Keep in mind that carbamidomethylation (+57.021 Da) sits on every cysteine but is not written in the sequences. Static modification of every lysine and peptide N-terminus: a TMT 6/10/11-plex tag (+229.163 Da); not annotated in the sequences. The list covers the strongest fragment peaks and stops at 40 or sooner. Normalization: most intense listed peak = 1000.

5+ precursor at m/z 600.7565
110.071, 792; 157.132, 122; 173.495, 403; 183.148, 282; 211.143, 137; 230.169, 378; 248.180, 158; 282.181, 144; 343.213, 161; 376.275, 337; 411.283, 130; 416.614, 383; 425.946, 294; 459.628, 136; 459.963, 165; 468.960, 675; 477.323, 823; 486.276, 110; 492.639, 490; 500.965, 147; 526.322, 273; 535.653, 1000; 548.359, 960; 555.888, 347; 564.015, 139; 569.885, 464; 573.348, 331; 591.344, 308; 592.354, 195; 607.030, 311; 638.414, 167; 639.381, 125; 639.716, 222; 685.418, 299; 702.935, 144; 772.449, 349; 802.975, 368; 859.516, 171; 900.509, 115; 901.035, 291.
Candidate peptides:
- KKGHHEAELTPLAQSHATK	near certain, 99%
Calculated monoisotopic mass: 2998.7488 Da; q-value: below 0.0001; Observed mass: 2998.746 Da; Residues the ladder does not order: K1-H4
Marked peaks:
b8³⁺	535.653
y3	548.359
y2	477.323
Imm-H	110.071
b6³⁺	468.960
b7³⁺	492.639
b4²⁺	569.885
intact tag	230.169
b8²⁺	802.975
y5	772.449
y1	376.275
b9³⁺	573.348
b10³⁺	607.030
y9²⁺	591.344
y4	685.418
b5³⁺	425.946
b10-H2O²⁺	901.035
internal PL-CO	183.148
b11³⁺ isotope	639.716
b9²⁺	859.516
b5²⁺	638.414
y4²⁺	343.213
b6²⁺	702.935
internal PLA	282.181
internal PL	211.143
b11³⁺	639.381
y6	900.509
y7²⁺	486.276

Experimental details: The sample was obtained from Sus scrofa domesticus. The sample: strain: Large White; material: myocardial tissue. Digestion was done with trypsin. Which instrument and fragmentation? Orbitrap Fusion and HCD.